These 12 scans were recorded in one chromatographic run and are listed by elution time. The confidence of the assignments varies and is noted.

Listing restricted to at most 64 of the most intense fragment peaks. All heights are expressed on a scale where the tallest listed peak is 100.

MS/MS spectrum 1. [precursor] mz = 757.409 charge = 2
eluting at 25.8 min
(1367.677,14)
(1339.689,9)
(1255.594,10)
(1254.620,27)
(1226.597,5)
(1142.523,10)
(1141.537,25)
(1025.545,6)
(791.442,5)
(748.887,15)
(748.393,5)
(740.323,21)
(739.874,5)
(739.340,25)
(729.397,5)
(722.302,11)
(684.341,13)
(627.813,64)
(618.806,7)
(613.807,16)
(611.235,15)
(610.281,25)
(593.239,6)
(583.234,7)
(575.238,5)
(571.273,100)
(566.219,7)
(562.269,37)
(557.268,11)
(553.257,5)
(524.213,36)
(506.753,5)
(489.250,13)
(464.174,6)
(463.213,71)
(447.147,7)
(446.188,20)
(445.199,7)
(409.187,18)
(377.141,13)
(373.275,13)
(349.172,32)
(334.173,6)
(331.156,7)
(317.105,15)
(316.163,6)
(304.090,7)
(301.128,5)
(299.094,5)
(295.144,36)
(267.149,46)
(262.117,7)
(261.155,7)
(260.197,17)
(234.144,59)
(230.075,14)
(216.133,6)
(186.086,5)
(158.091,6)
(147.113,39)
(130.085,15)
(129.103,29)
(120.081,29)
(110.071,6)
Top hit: NAFRPHTTSELIK - 99%
Monoisotopic mass: 1512.8049 Da | Neutral mass: 1512.803 Da
Identified fragments: y1 at 147.113, y2 at 260.197, y3 at 373.275, y7 at 791.442, y9 at 1025.545, b2 at 186.086, b4 at 489.250, b9^2 at 506.753, b10 at 1141.537, b10^2 at 571.273, b11 at 1254.620, b11^2 at 627.813, y1-H2O at 129.103, y1-NH3 at 130.085, b10-H2O^2 at 562.269, b11-H2O^2 at 618.806, a2 at 158.091, precursor-H2O^2 at 748.393, precursor-NH3^2 at 748.887, H immonium at 110.071, F immonium at 120.081

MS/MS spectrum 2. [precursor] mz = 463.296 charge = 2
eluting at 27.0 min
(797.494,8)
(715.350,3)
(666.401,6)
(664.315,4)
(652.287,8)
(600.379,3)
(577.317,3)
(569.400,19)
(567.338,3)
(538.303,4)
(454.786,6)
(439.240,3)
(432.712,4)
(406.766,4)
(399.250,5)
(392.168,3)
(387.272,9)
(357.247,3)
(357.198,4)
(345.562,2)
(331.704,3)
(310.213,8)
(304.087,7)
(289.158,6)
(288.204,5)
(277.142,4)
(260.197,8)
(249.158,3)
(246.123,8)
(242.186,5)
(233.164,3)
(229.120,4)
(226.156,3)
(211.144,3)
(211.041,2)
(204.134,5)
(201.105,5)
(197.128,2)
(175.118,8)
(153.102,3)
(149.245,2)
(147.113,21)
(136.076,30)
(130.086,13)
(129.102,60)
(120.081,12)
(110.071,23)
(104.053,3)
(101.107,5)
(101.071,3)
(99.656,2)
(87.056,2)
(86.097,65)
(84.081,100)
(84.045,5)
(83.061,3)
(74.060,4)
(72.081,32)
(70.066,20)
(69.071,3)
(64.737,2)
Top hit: KPMPLVLK - 90%
Monoisotopic mass: 924.5830 Da | Neutral mass: 924.577 Da
Identified fragments: y1 at 147.113, y2 at 260.197, y5 at 569.400, y7 at 797.494, y7^2 at 399.250, b2 at 226.156, b3 at 357.198, b5 at 567.338, b6 at 666.401, y1-H2O at 129.102, y1-NH3 at 130.086, y2-H2O at 242.186, a1 at 101.107, precursor-NH3^2 at 454.786, int PLV at 310.213, int PMPL at 439.240, int PMPLV at 538.303, P immonium at 70.066, V immonium at 72.081, K-NH3 immonium at 84.081, L/I immonium at 86.097, M immonium at 104.053

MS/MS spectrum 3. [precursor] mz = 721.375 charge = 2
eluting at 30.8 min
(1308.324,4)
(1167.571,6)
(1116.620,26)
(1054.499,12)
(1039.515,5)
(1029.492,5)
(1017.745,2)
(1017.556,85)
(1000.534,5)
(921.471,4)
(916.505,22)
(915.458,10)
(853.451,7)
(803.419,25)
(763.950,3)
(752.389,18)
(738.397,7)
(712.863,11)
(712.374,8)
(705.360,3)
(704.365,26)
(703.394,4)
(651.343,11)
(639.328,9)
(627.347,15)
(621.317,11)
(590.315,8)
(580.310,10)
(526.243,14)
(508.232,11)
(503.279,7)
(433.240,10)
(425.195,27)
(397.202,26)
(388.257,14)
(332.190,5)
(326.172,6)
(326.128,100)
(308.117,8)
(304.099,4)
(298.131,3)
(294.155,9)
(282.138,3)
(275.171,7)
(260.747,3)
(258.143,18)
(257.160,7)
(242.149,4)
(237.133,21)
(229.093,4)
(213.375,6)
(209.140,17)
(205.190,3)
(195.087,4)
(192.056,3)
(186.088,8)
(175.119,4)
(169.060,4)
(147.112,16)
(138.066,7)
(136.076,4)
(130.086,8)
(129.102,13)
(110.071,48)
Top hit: MGHVTIVNSDLQK - 99%
Monoisotopic mass: 1440.7395 Da | Neutral mass: 1440.735 Da
Identified fragments: y1 at 147.112, y2 at 275.171, y3 at 388.257, y4 at 503.279, y5 at 590.315, y6 at 704.365, y7 at 803.419, y8 at 916.505, y9 at 1017.556, y10 at 1116.620, y11^2 at 627.347, b3 at 326.128, b4 at 425.195, b5 at 526.243, b6 at 639.328, b7 at 738.397, b10 at 1054.499, b11 at 1167.571, y1-H2O at 129.102, y1-NH3 at 130.086, y2-H2O at 257.160, y2-NH3 at 258.143, y9-NH3 at 1000.534, b3-H2O at 308.117, b5-H2O at 508.232, b6-H2O at 621.317, b9-H2O at 921.471, a3 at 298.131, a4 at 397.202, precursor-H2O^2 at 712.374, precursor-NH3^2 at 712.863, int GH at 195.087, int HV-CO at 209.140, int HV at 237.133, int LQ at 242.149, int GHV at 294.155, H immonium at 110.071
Probably mixed in: ANNNNYTAFTNAK, 2+, precursor 721.84. Ions: b2 at 186.088, y3 at 332.190, y4 at 433.240, y5 at 580.310, y6 at 651.343, y7 at 752.389, y8 at 915.458, y9 at 1029.492

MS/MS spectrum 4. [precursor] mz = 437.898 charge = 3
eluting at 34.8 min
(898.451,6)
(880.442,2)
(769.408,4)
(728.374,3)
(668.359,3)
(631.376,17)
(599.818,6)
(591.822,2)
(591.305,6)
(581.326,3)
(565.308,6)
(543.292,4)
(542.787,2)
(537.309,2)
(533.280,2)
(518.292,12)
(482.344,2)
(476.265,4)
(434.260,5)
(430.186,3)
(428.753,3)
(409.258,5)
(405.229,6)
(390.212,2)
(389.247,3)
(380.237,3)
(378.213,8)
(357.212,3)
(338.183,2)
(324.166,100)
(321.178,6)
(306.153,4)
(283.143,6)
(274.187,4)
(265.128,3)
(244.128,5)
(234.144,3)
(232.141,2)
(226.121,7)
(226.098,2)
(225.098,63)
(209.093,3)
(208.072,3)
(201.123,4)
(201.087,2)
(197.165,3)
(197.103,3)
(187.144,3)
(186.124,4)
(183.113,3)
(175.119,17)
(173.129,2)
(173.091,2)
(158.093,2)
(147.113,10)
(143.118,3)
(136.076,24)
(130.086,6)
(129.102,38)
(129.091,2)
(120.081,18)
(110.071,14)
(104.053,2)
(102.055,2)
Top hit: LDGKETSFLSSK - 90%
Monoisotopic mass: 1310.6718 Da | Neutral mass: 1310.672 Da
Identified fragments: y1 at 147.113, y2 at 234.144, y3 at 321.178, y4 at 434.260, y5 at 581.326, y6 at 668.359, y7 at 769.408, y8 at 898.451, y1-H2O at 129.102, y1-NH3 at 130.086, y8-H2O at 880.442, y10-H2O^2 at 533.280, a2 at 201.123, E immonium at 102.055, F immonium at 120.081

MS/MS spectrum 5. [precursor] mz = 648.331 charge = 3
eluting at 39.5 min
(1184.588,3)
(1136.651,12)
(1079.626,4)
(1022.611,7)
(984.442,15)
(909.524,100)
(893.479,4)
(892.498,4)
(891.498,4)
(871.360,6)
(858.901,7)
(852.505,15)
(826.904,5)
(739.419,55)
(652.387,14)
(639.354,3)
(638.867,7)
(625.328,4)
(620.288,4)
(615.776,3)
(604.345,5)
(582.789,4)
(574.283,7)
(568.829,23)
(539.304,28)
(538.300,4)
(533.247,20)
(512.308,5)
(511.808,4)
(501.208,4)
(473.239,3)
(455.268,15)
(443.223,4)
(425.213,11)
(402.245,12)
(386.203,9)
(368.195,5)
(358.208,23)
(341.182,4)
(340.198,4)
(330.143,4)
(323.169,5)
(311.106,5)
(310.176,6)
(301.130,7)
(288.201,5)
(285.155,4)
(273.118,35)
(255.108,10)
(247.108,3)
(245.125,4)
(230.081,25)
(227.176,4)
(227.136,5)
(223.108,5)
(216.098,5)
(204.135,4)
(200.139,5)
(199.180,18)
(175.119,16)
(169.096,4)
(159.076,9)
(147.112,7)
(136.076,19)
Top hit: ILPAYHM(+15.99)ANQTLTYYK - 90%
Monoisotopic mass: 1941.9659 Da | Neutral mass: 1941.971 Da
Identified fragments: y1 at 147.112, y2 at 310.176, y3 at 473.239, y4 at 574.283, y14^2 at 858.901, b2 at 227.176, y6-NH3^2 at 386.203, y10-CH4SO at 1184.588, y14-CH4SO^2 at 826.904, b11-NH3^2 at 620.288, a2 at 199.180, Y immonium at 136.076

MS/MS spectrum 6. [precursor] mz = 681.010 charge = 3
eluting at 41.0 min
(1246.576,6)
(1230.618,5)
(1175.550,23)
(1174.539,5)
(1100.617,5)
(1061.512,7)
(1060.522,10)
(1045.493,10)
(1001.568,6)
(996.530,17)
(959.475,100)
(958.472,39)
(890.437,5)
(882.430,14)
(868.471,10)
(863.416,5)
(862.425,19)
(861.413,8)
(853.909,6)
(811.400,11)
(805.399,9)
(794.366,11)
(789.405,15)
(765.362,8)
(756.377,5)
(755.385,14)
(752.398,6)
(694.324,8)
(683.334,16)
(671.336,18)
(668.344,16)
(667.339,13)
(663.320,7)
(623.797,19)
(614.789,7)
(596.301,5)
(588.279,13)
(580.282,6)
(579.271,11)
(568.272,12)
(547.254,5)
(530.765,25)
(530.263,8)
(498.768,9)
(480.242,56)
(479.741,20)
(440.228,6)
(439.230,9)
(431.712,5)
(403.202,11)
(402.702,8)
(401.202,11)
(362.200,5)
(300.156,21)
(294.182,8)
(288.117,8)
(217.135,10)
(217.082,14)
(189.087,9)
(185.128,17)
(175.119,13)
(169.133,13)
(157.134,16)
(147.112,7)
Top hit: LMQRPEIQYAQSSFNTK - 99%
Monoisotopic mass: 2040.0099 Da | Neutral mass: 2040.008 Da
Identified fragments: y1 at 147.112, y3 at 362.200, y5 at 596.301, y6 at 683.334, y7 at 811.400, y8 at 882.430, y9 at 1045.493, b6 at 755.385, b7 at 868.471, b8 at 996.530, b8^2 at 498.768, b10 at 1230.618, y5-NH3 at 579.271, y7-NH3 at 794.366, y15-NH3^2 at 890.437, b11-NH3^2 at 671.336, a2 at 217.135

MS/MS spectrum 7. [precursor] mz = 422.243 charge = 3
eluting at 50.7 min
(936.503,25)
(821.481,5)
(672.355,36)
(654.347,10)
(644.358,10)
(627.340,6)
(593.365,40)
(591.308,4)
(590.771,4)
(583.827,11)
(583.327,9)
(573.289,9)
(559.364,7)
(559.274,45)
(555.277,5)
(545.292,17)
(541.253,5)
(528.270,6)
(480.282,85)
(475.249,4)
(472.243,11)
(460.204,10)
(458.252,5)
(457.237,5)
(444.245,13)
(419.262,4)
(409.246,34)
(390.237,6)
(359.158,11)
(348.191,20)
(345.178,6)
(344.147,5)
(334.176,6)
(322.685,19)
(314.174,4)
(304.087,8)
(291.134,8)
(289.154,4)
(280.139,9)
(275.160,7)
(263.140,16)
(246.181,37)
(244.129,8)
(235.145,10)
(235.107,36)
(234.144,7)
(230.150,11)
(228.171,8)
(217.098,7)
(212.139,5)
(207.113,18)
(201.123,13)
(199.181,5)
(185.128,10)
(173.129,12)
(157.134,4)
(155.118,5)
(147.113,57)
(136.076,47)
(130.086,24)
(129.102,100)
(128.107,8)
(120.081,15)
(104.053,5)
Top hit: VTKDDILAYVK - 99%
Monoisotopic mass: 1263.7075 Da | Neutral mass: 1263.707 Da
Identified fragments: y1 at 147.113, y2 at 246.181, y3 at 409.246, y4 at 480.282, y5 at 593.365, y7 at 821.481, y8 at 936.503, y10^2 at 583.327, b2 at 201.123, b4 at 444.245, b5 at 559.274, b5^2 at 280.139, b6 at 672.355, y1-H2O at 129.102, y1-NH3 at 130.086, y2-H2O at 228.171, b6-H2O at 654.347, a2 at 173.129, a6 at 644.358, int LA-CO at 157.134, int LA at 185.128, int AY-CO at 207.113, int TK-H2O at 212.139, int TK at 230.150, int AY at 235.107, int YV-CO at 235.145, int KD at 244.129, int YV at 263.140, int AYV at 334.176, int DDI at 344.147, int TKD at 345.178, int LAY at 348.191, int KDD at 359.158, int TKDD at 460.204, int KDDI at 472.243, Y immonium at 136.076, y10^2 M+1 at 583.827

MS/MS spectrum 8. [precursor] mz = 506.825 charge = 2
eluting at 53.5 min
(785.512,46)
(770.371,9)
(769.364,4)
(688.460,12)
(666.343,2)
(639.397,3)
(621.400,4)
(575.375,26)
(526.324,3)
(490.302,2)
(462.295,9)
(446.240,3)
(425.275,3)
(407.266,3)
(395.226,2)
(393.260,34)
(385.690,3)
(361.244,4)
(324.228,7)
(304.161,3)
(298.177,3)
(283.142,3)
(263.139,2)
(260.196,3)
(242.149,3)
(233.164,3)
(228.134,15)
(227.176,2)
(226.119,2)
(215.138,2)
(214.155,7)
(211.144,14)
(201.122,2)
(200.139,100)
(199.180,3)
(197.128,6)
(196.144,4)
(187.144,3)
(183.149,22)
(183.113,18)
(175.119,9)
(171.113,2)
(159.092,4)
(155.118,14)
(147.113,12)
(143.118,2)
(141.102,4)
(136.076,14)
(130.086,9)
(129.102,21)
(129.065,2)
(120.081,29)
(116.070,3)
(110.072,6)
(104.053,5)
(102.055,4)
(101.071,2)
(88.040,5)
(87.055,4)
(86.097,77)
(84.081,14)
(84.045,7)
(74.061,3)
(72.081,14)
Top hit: NLPILTTLK - 99%
Monoisotopic mass: 1011.6328 Da | Neutral mass: 1011.635 Da
Identified fragments: y1 at 147.113, y2 at 260.196, y3 at 361.244, y4 at 462.295, y5 at 575.375, y6 at 688.460, y7 at 785.512, y7^2 at 393.260, b2 at 228.134, y1-H2O at 129.102, y1-NH3 at 130.086, a1 at 87.055, a2 at 200.139, int LP-CO at 183.149, int LT-CO at 187.144, int LT-H2O at 197.128, int IL-CO at 199.180, int LP at 211.144, int LT at 215.138, int IL at 227.176, int LPI at 324.228, int PILT at 425.275, int PILTT at 526.324, T immonium at 74.061, K-NH3 immonium at 84.081, L/I immonium at 86.097

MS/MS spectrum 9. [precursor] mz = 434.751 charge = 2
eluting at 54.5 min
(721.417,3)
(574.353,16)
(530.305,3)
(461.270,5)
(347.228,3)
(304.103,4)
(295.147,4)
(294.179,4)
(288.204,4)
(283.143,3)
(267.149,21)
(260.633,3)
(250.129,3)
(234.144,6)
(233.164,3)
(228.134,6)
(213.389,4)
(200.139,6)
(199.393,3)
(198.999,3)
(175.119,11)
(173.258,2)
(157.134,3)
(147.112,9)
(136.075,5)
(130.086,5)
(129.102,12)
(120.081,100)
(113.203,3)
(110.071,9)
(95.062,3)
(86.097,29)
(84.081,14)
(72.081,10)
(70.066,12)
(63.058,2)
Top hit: FFLNLSK - 99%
Monoisotopic mass: 867.4854 Da | Neutral mass: 867.487 Da
Identified fragments: y1 at 147.112, y2 at 234.144, y3 at 347.228, y4 at 461.270, y5 at 574.353, y6 at 721.417, b2 at 295.147, y1-H2O at 129.102, y1-NH3 at 130.086, a2 at 267.149, int LN-CO at 200.139, int LN at 228.134, K-NH3 immonium at 84.081, L/I immonium at 86.097, F immonium at 120.081

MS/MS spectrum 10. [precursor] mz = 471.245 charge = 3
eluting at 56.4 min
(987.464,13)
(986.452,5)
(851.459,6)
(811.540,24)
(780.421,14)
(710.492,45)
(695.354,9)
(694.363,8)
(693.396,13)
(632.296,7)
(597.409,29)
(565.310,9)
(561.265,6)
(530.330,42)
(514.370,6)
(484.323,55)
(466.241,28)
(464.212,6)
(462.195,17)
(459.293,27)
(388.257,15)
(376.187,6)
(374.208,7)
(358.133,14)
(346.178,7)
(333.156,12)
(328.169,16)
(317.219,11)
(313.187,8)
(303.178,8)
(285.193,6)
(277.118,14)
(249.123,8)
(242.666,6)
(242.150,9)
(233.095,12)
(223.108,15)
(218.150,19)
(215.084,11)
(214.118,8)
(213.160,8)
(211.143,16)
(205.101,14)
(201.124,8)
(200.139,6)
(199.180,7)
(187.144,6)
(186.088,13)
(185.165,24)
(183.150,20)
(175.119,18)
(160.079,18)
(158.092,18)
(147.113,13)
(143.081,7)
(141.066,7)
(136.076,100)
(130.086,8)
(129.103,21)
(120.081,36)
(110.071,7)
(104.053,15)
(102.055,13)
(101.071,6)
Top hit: NAFEVASYAAAVAK - 99%
Monoisotopic mass: 1410.7143 Da | Neutral mass: 1410.713 Da
Identified fragments: y1 at 147.113, y2 at 218.150, y3 at 317.219, y4 at 388.257, y5 at 459.293, y6 at 530.330, y7 at 693.396, y8 at 780.421, y9 at 851.459, b2 at 186.088, b3 at 333.156, b4 at 462.195, b5 at 561.265, b6 at 632.296, y1-H2O at 129.103, y1-NH3 at 130.086, y2-H2O at 200.139, y2-NH3 at 201.124, a2 at 158.092, int AAA at 214.118, int AAV at 242.150, int AAAV at 313.187, int FEV at 376.187, E immonium at 102.055, F immonium at 120.081, Y immonium at 136.076

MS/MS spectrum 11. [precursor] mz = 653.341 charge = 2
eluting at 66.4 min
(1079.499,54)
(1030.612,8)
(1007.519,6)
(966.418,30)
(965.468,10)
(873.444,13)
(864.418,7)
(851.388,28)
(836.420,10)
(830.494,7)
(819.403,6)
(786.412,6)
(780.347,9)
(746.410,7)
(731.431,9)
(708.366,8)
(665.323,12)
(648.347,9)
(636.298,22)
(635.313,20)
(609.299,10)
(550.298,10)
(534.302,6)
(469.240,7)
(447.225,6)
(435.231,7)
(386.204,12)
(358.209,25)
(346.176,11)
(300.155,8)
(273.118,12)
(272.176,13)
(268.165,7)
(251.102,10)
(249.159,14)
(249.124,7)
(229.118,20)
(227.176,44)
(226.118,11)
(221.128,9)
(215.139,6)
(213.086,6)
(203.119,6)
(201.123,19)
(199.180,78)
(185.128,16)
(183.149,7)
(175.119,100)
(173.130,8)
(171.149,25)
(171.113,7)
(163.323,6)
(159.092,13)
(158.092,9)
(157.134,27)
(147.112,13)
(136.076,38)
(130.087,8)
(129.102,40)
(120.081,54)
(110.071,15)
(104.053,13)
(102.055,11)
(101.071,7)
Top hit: IILDADDDIFR - 99%
Monoisotopic mass: 1304.6612 Da | Neutral mass: 1304.667 Da
Identified fragments: y1 at 175.119, y4 at 550.298, y5 at 665.323, y6 at 780.347, y7 at 851.388, y8 at 966.418, y9 at 1079.499, b2 at 227.176, y1-NH3 at 158.092, a2 at 199.180, int LD-CO at 201.123, int LD at 229.118, int LDA at 300.155, F immonium at 120.081

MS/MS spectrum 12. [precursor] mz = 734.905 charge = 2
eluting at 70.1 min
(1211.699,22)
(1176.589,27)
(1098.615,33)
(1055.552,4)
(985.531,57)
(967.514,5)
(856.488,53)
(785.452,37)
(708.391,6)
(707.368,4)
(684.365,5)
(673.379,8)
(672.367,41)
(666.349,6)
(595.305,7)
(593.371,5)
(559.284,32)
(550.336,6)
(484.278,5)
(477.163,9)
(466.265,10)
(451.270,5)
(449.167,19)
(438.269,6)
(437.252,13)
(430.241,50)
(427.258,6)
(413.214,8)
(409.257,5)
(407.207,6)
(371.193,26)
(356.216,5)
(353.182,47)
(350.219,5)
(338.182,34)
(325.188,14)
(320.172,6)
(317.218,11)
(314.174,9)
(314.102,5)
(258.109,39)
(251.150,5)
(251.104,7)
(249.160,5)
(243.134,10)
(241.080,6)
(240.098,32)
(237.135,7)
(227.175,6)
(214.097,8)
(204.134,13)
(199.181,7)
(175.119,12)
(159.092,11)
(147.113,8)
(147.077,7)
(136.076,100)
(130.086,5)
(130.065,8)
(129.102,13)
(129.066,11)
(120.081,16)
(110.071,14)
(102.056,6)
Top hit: EQLLEALIEPSAR - 70%; alternatively EQILEALIEPSAR - 25%
The I/L forms fit the peaks equally well.
Neutral mass: 1467.795 Da
Identified fragments (first sequence): y1 at 175.119, y4 at 430.241, y5 at 559.284, y6 at 672.367, y7 at 785.452, y8 at 856.488, y9 at 985.531, y10 at 1098.615, y11 at 1211.699, b2 at 258.109, b3 at 371.193, b4 at 484.278, y4-NH3 at 413.214, y9-H2O at 967.514, b2-H2O at 240.098, b2-NH3 at 241.080, b3-H2O at 353.182, b4-H2O at 466.265, b5-H2O at 595.305, b6-H2O at 666.349, a1 at 102.056, int LL-CO at 199.181, int LL at 227.175, int LE at 243.134, int LEA at 314.174, int LLE at 356.216, int LLEA at 427.258

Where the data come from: Sample organism: Maribacter sp. MAR_2009_72. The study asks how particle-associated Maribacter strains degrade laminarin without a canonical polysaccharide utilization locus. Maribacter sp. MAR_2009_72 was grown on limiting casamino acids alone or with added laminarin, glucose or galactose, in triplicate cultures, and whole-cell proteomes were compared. Sample conditions: strain: MAR_2009_72 (DSM 29384); material: cells; medium: HaHa_100V with 0.3 g/L casamino acids; treatment: galactose; dose: 2 g/L; time: harvest at OD600 0.25. The proteins had been digested by trypsin. Data were collected with HCD fragmentation on Q Exactive HF.